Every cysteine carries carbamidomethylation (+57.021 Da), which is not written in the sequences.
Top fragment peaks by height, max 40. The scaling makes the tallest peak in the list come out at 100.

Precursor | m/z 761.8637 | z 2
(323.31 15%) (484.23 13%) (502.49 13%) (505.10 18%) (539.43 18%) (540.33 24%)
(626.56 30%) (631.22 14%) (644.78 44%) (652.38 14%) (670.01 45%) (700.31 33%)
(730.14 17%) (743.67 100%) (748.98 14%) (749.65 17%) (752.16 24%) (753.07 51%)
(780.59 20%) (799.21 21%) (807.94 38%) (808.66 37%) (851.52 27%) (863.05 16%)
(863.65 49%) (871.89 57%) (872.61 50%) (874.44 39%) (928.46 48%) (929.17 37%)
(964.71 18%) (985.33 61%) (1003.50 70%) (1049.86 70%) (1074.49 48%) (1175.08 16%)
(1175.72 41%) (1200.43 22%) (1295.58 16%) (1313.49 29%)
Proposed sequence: SFLTAEDCFELGK(+6.02) (almost certain, 99%)
Modified residues: a heavy SILAC label on K13
Monoisotopic mass: 1521.7117 Da
Precursor mass error: +0.8 ppm
Matched intensity: 30%
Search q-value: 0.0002
Taxon: Mus musculus
Ions assigned: 323.31 y3, 874.44 y7, 1003.50 y8, 1074.49 y9, 1175.72 y10, 644.78 y11++, 1200.43 b10, 1313.49 b11, 631.22 b6-H2O, 1295.58 b11-H2O, 502.49 y8++ or b5-H2O, 753.07 precursor-H2O++

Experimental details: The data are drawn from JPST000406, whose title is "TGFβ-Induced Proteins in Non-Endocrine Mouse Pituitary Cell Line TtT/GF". The analysed material came from Mus musculus. Conditions of this sample: strain: TtT/GF; material: cultured cells; silac mix: vehicle (light) and TGFβ (heavy); fraction: fraction 3. Proteolysis was carried out with trypsin. Mass spectrometer: LTQ Orbitrap. Fragment m/z values are accurate only to about 0.5.